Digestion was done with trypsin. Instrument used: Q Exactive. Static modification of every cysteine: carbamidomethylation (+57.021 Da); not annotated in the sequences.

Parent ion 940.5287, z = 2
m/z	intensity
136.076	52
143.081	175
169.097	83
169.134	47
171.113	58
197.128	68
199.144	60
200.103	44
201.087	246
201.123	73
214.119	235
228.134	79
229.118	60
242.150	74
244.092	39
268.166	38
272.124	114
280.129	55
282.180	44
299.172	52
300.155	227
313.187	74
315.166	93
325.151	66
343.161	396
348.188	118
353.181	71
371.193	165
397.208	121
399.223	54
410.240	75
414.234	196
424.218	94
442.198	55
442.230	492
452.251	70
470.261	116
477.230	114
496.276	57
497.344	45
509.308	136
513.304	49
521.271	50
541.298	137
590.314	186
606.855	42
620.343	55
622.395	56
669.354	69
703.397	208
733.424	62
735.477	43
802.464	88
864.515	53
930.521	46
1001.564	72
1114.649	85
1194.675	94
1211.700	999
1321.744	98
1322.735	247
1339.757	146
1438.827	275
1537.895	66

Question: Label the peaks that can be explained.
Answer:
348.188  y3
477.230  y4
590.314  y5
703.397  y6
802.464  y7
930.521  y8
1001.564  y9
1114.649  y10
1211.700  y11
1339.757  y12
1438.827  y13
1537.895  y14
143.081  b2
214.119  b3
343.161  b4
442.230  b5
541.298  b6
669.354  b7
1194.675  y11-NH3
1321.744  y12-H2O
1322.735  y12-NH3
325.151  b4-H2O
424.218  b5-H2O
315.166  a4
414.234  a5
513.304  a6
199.144  internal VV
200.103  internal AQ
201.087  internal AE
201.123  internal EV-CO
228.134  internal VQ
229.118  internal EV
244.092  internal EN
272.124  internal AAE
282.180  internal PLA
299.172  internal AQV
300.155  internal AEV
313.187  internal LAQ
371.193  internal AAEV
399.223  internal AEVV
410.240  internal QPLA
470.261  internal LLEN
509.308  internal PLAQV
622.395  internal PLAQVL

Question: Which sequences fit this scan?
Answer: AAAEVVQPLAQVLLENSK (prob. 99%)

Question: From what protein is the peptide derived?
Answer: Cysteine--tRNA ligase, cytoplasmic (cars1, A0A8C4EUS7), residues 263 to 280.